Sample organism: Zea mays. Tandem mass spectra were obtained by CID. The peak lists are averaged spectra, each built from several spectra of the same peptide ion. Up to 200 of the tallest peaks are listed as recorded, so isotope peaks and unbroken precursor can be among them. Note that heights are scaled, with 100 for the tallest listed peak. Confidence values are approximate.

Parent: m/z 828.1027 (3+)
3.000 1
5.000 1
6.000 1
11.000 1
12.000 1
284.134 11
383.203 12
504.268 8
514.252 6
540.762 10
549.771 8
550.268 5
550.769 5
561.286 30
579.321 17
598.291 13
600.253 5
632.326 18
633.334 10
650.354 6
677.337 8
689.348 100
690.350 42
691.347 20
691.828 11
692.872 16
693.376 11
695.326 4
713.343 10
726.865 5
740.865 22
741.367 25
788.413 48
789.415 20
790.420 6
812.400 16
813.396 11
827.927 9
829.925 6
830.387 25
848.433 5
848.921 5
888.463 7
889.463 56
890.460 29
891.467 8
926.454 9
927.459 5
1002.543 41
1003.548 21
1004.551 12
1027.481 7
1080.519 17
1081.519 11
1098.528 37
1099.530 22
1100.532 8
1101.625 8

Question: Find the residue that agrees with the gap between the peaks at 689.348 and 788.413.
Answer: Delta = 99.065; match: valine (V) (residue mass 99.068).

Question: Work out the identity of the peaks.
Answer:
504.27 → y4
561.29 → y5 +G
632.33 → y6 +A
689.35 → y7 +G
788.41 → y8 +V
889.46 → y9 +T
1002.54 → y10 +I
1101.63 → y11 +V
692.87 → y13 2+ +PW
600.25 → b7
713.34 → b8 +L
812.40 → b9 +V
926.45 → b10 +N
1027.48 → b11 +T
1098.53 → b12 +A
695.33 → b8-H2O
1080.52 → b12-H2O
284.13 → internal PW
383.20 → internal PWV
633.33 → y6 M+1
690.35 → y7 M+1
691.35 → y7 M+2
693.38 → y13 2+ M+1
789.42 → y8 M+1
790.42 → y8 M+2
813.40 → b9 M+1
890.46 → y9 M+1
891.47 → y9 M+2
927.46 → b10 M+1
1003.55 → y10 M+1
1004.55 → y10 M+2
1081.52 → b12-H2O M+1
1099.53 → b12 M+1
1100.53 → b12 M+2

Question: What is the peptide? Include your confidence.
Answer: SGPSPSSLVNTAPWVITVGAGTLDR
Probability: 99%
Next best: none in contention